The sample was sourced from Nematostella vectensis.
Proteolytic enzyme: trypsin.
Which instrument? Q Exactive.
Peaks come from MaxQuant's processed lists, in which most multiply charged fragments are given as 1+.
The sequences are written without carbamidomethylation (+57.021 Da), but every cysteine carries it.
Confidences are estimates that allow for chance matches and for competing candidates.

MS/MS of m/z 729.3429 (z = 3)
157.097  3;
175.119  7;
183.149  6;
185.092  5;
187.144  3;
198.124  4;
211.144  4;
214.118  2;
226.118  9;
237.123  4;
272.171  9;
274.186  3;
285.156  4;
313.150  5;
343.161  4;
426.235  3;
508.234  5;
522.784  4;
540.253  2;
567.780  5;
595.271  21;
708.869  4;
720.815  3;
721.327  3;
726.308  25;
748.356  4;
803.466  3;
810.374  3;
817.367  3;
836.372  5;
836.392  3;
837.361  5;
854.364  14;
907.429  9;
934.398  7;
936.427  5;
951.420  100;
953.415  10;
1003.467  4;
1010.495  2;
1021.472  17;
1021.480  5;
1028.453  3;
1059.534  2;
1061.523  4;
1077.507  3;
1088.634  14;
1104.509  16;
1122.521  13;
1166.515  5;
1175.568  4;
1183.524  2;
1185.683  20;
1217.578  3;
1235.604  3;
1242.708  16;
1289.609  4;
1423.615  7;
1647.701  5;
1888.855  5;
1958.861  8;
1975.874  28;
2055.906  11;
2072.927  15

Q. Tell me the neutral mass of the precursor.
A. The expression (m/z − 1.00728) × 3 evaluates to 2185.007 Da.

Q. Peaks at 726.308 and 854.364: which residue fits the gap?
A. The step is 128.056; glutamine (Q) has residue mass 128.059 and matches it.

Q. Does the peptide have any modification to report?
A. No.

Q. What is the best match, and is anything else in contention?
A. IPSGAISHGEANTPQMSAMMR
ID confidence: 0.99

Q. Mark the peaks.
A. 175.12: y1+; 508.23: y4+; 595.27: y5+; 726.31: y6+; 854.36: y7+; 951.42: y8+; 1166.52: y10+; 1423.62: y13+; 1647.70: y15+; 1888.86: y18+; 1975.87: y19+; 2072.93: y20+; 211.14: b2+; 426.24: b5+; 567.78: b12++; 1235.60: b13+; 934.40: y8-NH3+; 1958.86: y19-NH3+; 2055.91: y20-NH3+; 1028.45: y20-NH3++; 1217.58: b13-H2O+; 183.15: a2+; 157.10: int. PS-CO; 185.09: int. PS; 198.12: int. PQ-CO; 226.12: int. PQ; 313.15: int. NTP

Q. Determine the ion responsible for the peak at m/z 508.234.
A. m/z 508.234 is labelled y4+, which refers to the last 4 residues (AMMR), charge 1+.

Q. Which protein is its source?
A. Amidase domain-containing protein (NEMVEDRAFT_v1g216470, A7SRV3), residues 183 to 203.